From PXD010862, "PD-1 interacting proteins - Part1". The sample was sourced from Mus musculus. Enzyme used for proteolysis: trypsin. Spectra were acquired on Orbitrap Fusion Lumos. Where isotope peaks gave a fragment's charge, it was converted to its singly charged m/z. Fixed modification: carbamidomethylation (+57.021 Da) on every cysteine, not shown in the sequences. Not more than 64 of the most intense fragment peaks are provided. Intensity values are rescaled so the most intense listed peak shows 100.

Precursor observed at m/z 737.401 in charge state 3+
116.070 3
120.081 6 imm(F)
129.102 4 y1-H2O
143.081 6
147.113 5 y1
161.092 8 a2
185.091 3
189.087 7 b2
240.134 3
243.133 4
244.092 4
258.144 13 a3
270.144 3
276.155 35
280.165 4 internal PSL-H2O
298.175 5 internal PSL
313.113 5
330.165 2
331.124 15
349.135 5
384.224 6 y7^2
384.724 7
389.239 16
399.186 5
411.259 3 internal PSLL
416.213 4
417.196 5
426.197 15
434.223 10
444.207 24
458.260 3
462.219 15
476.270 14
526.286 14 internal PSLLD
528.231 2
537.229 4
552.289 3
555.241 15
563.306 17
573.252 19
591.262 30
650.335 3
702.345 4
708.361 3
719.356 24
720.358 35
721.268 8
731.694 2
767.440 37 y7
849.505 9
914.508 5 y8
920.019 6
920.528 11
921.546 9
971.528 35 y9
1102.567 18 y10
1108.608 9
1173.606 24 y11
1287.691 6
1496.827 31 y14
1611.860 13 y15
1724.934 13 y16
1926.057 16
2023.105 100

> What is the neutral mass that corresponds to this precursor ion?
Take the m/z, subtract 1.00728, multiply what remains by 3, and you get 2209.181 Da.

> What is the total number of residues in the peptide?
A total of 21 residues.

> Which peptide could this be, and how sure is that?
{"STPSLLDPLLAMGFPTHTALK": "99%"}